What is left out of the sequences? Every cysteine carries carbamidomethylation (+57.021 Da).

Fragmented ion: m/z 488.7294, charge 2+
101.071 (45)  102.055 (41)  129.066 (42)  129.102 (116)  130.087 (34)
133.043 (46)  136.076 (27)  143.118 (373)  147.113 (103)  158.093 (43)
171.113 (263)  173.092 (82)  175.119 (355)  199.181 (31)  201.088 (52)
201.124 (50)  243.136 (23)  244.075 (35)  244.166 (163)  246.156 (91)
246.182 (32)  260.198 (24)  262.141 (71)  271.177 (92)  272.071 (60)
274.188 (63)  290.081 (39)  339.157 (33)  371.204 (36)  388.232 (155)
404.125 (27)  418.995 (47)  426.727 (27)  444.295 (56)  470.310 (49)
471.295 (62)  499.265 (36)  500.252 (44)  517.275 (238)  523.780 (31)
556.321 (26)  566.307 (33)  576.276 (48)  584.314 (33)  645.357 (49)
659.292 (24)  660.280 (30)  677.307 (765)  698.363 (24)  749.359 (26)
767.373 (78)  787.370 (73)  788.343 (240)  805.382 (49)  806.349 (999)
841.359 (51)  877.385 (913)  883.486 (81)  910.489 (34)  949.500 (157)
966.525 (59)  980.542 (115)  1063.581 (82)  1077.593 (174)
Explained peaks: Imm-E = 102.055; Imm-C(cam) = 133.043; a2 = 143.118; y1-17 = 158.093; b2 = 171.113; internal-AE-28 = 173.092; y1 = 175.119; internal-AE = 201.088; internal-EC-18 = 272.071; y2 = 274.188; internal-EC = 290.081; y5^2 = 339.157; y3-17 = 371.204; y3 = 388.232; internal-CEN = 404.125; y4-18 = 499.265; y4-17 = 500.252; y4 = 517.275; y5-18 = 659.292; y5-17 = 660.280; y5 = 677.307; y6-18 = 788.343; y6 = 806.349; y7 = 877.385
Leading candidate: VAECENVR
Certainty: high
Runners-up: nothing close
Modified residues: only the fixed ones
Molecular formula: C38H65N13O15S
Calculated monoisotopic mass: 975.4444 Da
Error: -0.1 ppm
Share of listed intensity explained: 67%
Cleavages seen: 7 of 7
Measured neutral mass: 975.444 Da
Order not shown by the fragments: none

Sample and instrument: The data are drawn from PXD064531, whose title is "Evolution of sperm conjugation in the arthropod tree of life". The sample: organism: Cuerna striata; material: spermatostyles (pooled from several males); extract: SDS-PAGE gel slice, in-gel tryptic digest; fraction: gel slice 2. The peptides result from digestion with trypsin. The mass spectrometer was Orbitrap Fusion Lumos.